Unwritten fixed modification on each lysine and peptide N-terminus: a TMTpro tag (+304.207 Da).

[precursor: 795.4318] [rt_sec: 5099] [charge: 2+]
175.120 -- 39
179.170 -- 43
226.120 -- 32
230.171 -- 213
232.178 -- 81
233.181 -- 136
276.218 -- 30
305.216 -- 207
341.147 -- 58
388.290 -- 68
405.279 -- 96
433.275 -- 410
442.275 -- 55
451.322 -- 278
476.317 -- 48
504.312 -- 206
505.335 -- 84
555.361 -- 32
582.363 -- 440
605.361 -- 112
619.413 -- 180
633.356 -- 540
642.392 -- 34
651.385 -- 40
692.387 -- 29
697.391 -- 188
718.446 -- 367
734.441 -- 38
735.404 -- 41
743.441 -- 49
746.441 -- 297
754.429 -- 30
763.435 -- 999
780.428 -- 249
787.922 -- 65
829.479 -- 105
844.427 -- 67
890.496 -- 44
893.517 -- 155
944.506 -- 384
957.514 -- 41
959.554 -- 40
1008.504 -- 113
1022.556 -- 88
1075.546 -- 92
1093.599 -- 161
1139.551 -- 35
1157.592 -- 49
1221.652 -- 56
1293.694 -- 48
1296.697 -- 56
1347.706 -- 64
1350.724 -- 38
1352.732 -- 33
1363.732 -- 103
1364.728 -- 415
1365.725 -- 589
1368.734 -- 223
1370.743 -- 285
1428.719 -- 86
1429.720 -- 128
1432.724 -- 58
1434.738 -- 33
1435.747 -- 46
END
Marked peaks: whole tag 305.22 | a1 405.28 | b1 433.28 | y1 451.32 | a2 476.32 | b2 504.31 | y2 582.36 | a3 605.36 | b3 633.36 | y3 697.39 | a4 718.45 | b4 746.44 | parent-CH4SO²⁺ 763.44 | y4-CH4SO 780.43 | b5-CH4SO 829.48 | y4 844.43 | y5-CH4SO 893.52 | b6-CH4SO 944.51 | y5 957.51 | b6 1008.50 | y6-CH4SO 1022.56 | b7-CH4SO 1075.55 | y7-CH4SO 1093.60 | b7 1139.55 | y7 1157.59
Peptide candidates:
* QAEIM[Oxidation]DMK [0.99]
PTMs: oxidation on M5
Formula: C55[13C]14H118N12[15N]4O21S2
Backbone bonds with an ion: 7 of 7
Source protein: Charged multivesicular body protein 2a (Chmp2a, Q9DB34)
Residues: 132-139

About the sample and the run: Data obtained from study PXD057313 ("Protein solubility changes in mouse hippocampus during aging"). Organism of origin: Mus musculus. Conditions of this sample: run type: fraction series; material: hippocampus; fraction: 40. Proteins were digested with trypsin. Mass spectrometer Orbitrap Exploris 480, fragmentation HCD.